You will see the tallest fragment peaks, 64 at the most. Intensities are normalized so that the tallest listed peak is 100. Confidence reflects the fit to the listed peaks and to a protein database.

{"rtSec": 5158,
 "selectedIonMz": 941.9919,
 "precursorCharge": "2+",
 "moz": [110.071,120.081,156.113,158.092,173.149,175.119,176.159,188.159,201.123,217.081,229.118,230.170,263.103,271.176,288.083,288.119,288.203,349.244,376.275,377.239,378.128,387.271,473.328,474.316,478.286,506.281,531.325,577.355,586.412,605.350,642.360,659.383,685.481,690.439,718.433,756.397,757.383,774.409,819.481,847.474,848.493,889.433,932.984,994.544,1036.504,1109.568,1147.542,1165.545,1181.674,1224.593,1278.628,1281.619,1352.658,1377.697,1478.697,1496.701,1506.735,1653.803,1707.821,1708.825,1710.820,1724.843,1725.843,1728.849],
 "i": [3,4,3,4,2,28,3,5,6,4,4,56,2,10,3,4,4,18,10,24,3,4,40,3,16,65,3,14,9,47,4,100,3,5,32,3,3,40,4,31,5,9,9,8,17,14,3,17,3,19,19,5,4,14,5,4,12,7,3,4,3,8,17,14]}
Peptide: (+229.16)-FEVIEFDDGAGSVLR - secure
Modified residues: a TMT 6/10/11-plex tag on the N-terminus; Formula: C82[13C]4H132N19[15N]O27; Theoretical neutral mass: 1881.9675 Da; Mass error: +0.9 ppm; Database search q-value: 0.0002; Neutral mass: 1881.969 Da; Residues whose order the peaks leave open: G11-S12
Ion assignments: 120.081 is imm. F; 158.092 is y1-NH3+; 175.119 is y1+; 201.123 is int. EV-CO; 229.118 is int. EV; 230.170 is tag ion; 263.103 is int. FD; 271.176 is y2-NH3+; 288.083 is int. DDG; 288.203 is y2+; 349.244 is a1+; 377.239 is b1+; 378.128 is int. FDD; 387.271 is y3+; 478.286 is a2+; 506.281 is b2+; 531.325 is y5+; 577.355 is a3+; 605.350 is b3+; 642.360 is y7-NH3+; 659.383 is y7+; 690.439 is a4+; 718.433 is b4+; 756.397 is y8-H2O+; 757.383 is y8-NH3+; 774.409 is y8+; 819.481 is a5+; 847.474 is b5+; 889.433 is y9+; 932.984 is precursor-H2O++; 994.544 is b6+; 1036.504 is y10+; 1109.568 is b7+; 1147.542 is y11-H2O+; 1165.545 is y11+; 1224.593 is b8+; 1278.628 is y12+; 1281.619 is b9+; 1352.658 is b10+; 1377.697 is y13+; 1478.697 is b12-H2O+; 1496.701 is b12+; 1506.735 is y14+

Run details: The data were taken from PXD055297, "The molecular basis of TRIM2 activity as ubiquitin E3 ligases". Species in the dataset: Homo sapiens and Mus musculus. The sample: method: TMT isobaric labelling, high pH reversed-phase fractionation, nanoLC-MS/MS DDA; fraction: fraction 10. The sample was digested using trypsin. Fragmentation: HCD.